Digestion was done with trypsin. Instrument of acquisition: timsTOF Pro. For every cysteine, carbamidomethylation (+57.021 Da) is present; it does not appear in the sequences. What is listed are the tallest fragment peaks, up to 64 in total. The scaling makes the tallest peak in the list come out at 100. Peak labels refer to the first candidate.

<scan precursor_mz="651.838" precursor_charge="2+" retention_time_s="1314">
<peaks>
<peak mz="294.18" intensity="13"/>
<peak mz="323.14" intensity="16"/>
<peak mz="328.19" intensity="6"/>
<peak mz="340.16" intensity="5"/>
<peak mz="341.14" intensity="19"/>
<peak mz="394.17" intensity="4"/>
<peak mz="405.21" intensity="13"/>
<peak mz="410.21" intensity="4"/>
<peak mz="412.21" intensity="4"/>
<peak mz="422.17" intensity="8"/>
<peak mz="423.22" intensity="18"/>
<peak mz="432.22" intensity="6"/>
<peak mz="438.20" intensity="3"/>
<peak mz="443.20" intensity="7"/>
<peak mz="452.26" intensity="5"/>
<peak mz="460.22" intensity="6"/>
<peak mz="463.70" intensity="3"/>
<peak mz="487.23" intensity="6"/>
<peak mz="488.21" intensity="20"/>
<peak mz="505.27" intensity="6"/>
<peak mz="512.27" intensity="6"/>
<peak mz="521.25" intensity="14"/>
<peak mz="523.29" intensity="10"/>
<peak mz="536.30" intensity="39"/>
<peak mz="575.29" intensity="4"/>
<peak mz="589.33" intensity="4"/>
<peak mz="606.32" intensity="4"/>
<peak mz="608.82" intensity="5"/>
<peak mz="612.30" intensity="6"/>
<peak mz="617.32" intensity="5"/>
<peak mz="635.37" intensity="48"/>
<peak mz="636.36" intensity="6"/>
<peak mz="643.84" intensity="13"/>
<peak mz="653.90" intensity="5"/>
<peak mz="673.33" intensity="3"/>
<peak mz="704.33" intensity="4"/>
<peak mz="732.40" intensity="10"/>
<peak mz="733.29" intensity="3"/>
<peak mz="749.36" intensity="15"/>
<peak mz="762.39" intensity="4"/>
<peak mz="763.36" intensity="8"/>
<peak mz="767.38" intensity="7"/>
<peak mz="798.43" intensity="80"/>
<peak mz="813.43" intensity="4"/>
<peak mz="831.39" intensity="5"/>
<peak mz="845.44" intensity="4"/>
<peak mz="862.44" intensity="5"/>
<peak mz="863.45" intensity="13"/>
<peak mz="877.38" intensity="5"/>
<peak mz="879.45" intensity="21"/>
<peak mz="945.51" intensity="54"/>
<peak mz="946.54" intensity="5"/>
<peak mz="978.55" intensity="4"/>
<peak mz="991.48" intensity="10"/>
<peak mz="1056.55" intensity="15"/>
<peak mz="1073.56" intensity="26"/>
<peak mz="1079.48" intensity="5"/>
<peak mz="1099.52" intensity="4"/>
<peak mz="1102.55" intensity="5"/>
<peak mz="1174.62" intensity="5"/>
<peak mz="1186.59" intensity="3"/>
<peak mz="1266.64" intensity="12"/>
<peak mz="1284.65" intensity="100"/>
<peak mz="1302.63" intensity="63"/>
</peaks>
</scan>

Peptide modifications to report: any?
No, none to report.

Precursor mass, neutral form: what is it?
By the relation M = (m/z − 1.00728) × 2, M is 1301.661 Da.

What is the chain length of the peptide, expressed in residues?
10 amino acid residues.

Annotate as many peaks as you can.
294.18 → y2
340.16 → b3-H2O
341.14 → b3-NH3
405.21 → y3-H2O
423.22 → y3
487.23 → b4-H2O
488.21 → b4-NH3
523.29 → int. FYVI
536.30 → y4
635.37 → y5
749.36 → b6-H2O
798.43 → y6
862.44 → b7-H2O
945.51 → y7
991.48 → b8-H2O
1056.55 → y8-NH3
1073.56 → y8
1174.62 → y9

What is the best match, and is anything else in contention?
#1 QTQFYVIEFK [high, 99%]

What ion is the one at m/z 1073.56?
m/z 1073.56 is assigned as y8, that is, the last 8 residues (QFYVIEFK), charge 1+.

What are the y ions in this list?
y2, y3, y4, y5, y6, y7, y8 and y9.

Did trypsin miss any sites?
None were missed.